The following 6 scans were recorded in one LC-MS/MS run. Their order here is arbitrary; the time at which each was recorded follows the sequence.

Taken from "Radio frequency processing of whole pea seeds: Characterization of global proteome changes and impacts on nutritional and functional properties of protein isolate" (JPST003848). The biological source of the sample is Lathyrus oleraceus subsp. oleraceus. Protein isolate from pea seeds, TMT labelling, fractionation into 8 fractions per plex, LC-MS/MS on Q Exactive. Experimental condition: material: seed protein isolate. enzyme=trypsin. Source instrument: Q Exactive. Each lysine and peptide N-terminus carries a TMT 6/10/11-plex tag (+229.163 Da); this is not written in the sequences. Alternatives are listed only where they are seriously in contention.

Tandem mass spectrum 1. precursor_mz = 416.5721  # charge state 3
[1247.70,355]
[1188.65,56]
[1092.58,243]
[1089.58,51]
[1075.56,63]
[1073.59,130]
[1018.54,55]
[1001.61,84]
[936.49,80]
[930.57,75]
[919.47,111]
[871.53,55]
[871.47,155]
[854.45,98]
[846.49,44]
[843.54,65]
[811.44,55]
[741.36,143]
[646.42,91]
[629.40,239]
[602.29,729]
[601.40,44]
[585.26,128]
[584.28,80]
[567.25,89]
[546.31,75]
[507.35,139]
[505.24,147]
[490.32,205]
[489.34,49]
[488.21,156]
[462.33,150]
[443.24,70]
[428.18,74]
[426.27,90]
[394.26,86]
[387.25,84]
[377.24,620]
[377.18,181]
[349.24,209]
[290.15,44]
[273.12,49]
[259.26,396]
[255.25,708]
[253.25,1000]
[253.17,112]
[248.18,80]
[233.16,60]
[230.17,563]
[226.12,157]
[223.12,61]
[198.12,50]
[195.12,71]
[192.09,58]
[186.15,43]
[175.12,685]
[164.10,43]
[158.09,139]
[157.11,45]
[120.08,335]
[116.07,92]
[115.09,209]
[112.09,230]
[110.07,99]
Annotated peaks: 175.12 [y1 +R], 290.15 [y2 +D], 377.18 [y3 +S], 505.24 [y4 +Q], 602.29 [y5 +P], 871.47 [y7 +IR], 377.24 [b1 +F], 490.32 [b2 +I], 646.42 [b3 +R], 871.53 [b5 +PQ], 1073.59 [b7 +SD], 157.11 [y1-H2O], 158.09 [y1-NH3], 273.12 [y2-NH3], 488.21 [y4-NH3], 584.28 [y5-H2O], 585.26 [y5-NH3], 741.36 [y6-NH3], 854.45 [y7-NH3], 629.40 [b3-NH3], 349.24 [a1], 462.33 [a2], 843.54 [a5], 1247.70 [precursor], 198.12 [internal-PQ-CO], 226.12 [internal-PQ], 428.18 [internal-PQSD], 112.09 [Imm-R-NH3], 120.08 [Imm-F], 230.17 [tag ion]
Call: FIRPQSDR
Assignment confidence: firm, 99%
Also possible: n/a
Eluted at 25.8 min

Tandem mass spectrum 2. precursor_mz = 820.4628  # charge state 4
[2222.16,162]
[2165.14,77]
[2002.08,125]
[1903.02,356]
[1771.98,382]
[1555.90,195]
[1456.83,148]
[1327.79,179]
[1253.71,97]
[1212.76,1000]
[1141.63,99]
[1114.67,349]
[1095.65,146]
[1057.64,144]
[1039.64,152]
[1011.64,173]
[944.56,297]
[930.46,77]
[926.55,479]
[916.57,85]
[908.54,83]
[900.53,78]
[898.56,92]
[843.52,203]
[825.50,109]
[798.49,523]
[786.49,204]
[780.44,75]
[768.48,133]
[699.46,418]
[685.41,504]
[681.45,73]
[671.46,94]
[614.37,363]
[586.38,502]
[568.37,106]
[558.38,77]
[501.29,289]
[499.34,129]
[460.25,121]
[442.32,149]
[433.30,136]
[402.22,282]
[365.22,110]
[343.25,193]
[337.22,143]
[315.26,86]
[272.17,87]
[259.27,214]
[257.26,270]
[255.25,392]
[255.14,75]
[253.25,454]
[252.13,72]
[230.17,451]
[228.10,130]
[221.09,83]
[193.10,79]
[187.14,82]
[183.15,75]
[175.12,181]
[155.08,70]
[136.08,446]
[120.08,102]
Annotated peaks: 175.12 [y1 +R], 798.49 [y7], 1212.76 [y9 +GK], 1327.79 [y10 +D], 1456.83 [y11 +E], 1555.90 [y12 +V], 1771.98 [y14 +SE], 1903.02 [y15 +M], 2002.08 [y16 +V], 2165.14 [y17 +Y], 2222.16 [y18 +G], 343.25 [b1 +I], 442.32 [b2 +V], 499.34 [b3 +G], 586.38 [b4 +S], 699.46 [b5 +L], 786.49 [b6 +S], 843.52 [b7 +G], 944.56 [b8 +T], 1057.64 [b9 +L], 1114.67 [b10 +G], 568.37 [b4-H2O], 681.45 [b5-H2O], 768.48 [b6-H2O], 825.50 [b7-H2O], 926.55 [b8-H2O], 1039.64 [b9-H2O], 315.26 [a1], 558.38 [a4], 671.46 [a5], 916.57 [a8], 193.10 [internal-GY-CO], 221.09 [internal-GY], 136.08 [Imm-Y], 230.17 [tag ion]
Call: IVGSLSGTLGYVMSEVEDGKPLSQVVR
Assignment confidence: firm, 99%
Also possible: n/a
Eluted at 92.0 min

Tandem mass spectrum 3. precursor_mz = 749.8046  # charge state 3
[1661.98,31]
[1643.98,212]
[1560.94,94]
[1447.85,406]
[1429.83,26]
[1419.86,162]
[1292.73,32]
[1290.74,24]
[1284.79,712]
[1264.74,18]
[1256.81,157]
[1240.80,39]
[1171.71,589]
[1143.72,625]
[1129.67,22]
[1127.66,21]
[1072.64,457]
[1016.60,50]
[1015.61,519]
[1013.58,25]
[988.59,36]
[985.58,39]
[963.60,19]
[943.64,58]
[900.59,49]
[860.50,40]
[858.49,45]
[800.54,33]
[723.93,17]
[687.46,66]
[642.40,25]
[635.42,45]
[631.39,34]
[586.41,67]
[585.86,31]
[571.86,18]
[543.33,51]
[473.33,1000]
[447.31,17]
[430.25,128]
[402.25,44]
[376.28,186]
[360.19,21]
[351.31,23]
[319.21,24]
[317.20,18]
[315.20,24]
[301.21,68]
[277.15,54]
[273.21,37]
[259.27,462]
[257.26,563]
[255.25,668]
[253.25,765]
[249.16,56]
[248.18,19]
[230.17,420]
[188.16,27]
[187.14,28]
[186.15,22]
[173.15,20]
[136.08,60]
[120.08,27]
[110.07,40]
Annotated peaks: 376.28 [y1 +K], 473.33 [y2 +P], 586.41 [y3 +I], 687.46 [y4 +T], 800.54 [y5 +I], 963.60 [y6 +Y], 301.21 [b1 +A], 430.25 [b2 +E], 543.33 [b3 +L], 900.59 [b4 +K], 1015.61 [b5 +D], 1072.64 [b6 +G], 1171.71 [b7 +V], 1284.79 [b8 +L], 1447.85 [b9 +Y], 1560.94 [b10 +I], 1661.98 [b11 +T], 1643.98 [b11-H2O], 273.21 [a1], 402.25 [a2], 1143.72 [a7], 1256.81 [a8], 1419.86 [a9], 249.16 [internal-LY-CO], 277.15 [internal-LY], 136.08 [Imm-Y], 230.17 [tag ion]
Call: AELKDGVLYITIPK
Assignment confidence: firm, 99%
Also possible: n/a
Eluted at 70.0 min

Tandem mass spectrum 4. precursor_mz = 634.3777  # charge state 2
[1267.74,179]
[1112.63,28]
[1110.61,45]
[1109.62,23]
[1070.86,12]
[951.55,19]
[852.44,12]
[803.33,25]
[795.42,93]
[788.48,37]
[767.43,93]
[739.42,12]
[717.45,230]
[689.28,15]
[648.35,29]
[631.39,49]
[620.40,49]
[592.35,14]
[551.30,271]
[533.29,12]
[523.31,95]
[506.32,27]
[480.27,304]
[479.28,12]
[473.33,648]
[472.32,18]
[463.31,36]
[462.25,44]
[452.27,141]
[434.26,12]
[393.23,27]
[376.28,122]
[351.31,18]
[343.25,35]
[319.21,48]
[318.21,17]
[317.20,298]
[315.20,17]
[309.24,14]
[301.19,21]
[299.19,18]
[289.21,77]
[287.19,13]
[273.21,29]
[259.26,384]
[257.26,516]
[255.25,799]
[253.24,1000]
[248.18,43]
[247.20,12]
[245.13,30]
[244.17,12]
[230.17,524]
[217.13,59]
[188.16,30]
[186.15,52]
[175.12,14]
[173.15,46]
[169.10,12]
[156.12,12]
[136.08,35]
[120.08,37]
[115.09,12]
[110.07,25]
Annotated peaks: 376.28 [y1 +K], 473.33 [y2 +P], 620.40 [y3 +F], 717.45 [y4 +P], 788.48 [y5 +A], 951.55 [y6 +Y], 317.20 [b1 +S], 480.27 [b2 +Y], 551.30 [b3 +A], 648.35 [b4 +P], 795.42 [b5 +F], 462.25 [b2-H2O], 533.29 [b3-H2O], 289.21 [a1], 452.27 [a2], 523.31 [a3], 767.43 [a5], 1267.74 [precursor], 120.08 [Imm-F], 136.08 [Imm-Y], 230.17 [tag ion]
Call: SYAPFPK
Assignment confidence: firm, 99%
Also possible: n/a
Eluted at 47.4 min

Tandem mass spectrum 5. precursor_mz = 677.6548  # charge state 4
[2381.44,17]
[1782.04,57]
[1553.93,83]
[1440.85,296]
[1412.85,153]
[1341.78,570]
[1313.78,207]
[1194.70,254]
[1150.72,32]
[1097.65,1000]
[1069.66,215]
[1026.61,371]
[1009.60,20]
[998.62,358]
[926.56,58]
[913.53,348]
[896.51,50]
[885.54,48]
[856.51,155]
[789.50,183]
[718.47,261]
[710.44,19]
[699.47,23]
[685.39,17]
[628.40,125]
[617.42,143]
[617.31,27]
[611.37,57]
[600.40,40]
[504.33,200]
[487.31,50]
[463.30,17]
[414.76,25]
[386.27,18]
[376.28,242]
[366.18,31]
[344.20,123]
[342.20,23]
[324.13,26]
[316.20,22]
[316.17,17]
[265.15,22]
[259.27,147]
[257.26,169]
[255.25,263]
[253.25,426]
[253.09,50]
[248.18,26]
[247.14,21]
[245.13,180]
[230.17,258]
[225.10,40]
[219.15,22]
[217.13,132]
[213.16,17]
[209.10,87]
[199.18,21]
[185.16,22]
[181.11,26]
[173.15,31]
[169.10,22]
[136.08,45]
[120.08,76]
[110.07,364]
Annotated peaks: 376.28 [y1 +K], 504.33 [y2 +Q], 617.42 [y3 +L], 718.47 [y4 +T], 789.50 [y5 +A], 926.56 [y6 +H], 386.27 [b1 +R], 628.40 [b3 +LE], 856.51 [b5 +VE], 913.53 [b6 +G], 1026.61 [b7 +L], 1097.65 [b8 +A], 1194.70 [b9 +P], 1341.78 [b10 +F], 1440.85 [b11 +V], 1553.93 [b12 +L], 1782.04 [b14 +LD], 487.31 [y2-NH3], 611.37 [b3-NH3], 710.44 [b4-NH3], 896.51 [b6-NH3], 1009.60 [b7-NH3], 600.40 [a3], 885.54 [a6], 998.62 [a7], 1069.66 [a8], 1313.78 [a10], 1412.85 [a11], 169.10 [internal-AP], 181.11 [internal-HA-CO], 185.16 [internal-VL-CO], 209.10 [internal-HA], 213.16 [internal-VL], 217.13 [internal-PF-CO], 219.15 [internal-FV-CO], 225.10 [internal-DH-CO], 245.13 [internal-PF], 247.14 [internal-FV], 253.09 [internal-DH], 316.17 [internal-APF], 324.13 [internal-DHA], 342.20 [internal-LEV], 344.20 [internal-PFV], 366.18 [internal-LDH], 685.39 [internal-PFVLLD], 110.07 [Imm-H], 120.08 [Imm-F], 230.17 [tag ion]
Call: RLEVEGLAPFVLLDHATLQK
Assignment confidence: firm, 99%
Also possible: n/a
Eluted at 76.4 min

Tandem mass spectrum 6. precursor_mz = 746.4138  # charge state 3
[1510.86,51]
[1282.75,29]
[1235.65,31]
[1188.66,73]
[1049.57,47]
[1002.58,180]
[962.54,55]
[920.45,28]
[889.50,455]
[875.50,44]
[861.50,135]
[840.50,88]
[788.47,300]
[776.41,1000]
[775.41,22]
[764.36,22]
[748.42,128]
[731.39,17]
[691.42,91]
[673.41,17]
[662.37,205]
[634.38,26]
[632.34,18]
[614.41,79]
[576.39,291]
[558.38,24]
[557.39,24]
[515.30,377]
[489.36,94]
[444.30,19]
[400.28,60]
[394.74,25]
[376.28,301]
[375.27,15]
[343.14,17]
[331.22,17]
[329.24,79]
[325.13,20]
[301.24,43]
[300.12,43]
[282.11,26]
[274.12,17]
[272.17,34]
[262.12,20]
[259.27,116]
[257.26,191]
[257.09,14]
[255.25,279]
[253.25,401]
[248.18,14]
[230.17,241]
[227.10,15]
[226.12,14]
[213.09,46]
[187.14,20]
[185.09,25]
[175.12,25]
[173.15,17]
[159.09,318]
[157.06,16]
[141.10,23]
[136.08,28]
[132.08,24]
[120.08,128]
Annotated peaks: 376.28 [y1 +K], 489.36 [y2 +L], 576.39 [y3 +S], 691.42 [y4 +D], 788.47 [y5 +P], 394.74 [y5^2], 875.50 [y6 +S], 962.54 [y7 +S], 1049.57 [y8 +S], 1235.65 [y9 +W], 329.24 [b1 +V], 400.28 [b2 +A], 515.30 [b3 +D], 662.37 [b4 +F], 776.41 [b5 +N], 889.50 [b6 +I], 1002.58 [b7 +I], 1188.66 [b8 +W], 558.38 [y3-H2O], 673.41 [y4-H2O], 301.24 [a1], 634.38 [a4], 748.42 [a5], 861.50 [a6], 185.09 [internal-SP], 213.09 [internal-PD], 262.12 [internal-FN], 274.12 [internal-WS], 282.11 [internal-SPD-H2O], 300.12 [internal-SPD], 120.08 [Imm-F], 159.09 [Imm-W], 230.17 [tag ion]
Call: VADFNIIWSSSPDSLK
Assignment confidence: firm, 99%
Also possible: n/a
Eluted at 81.0 min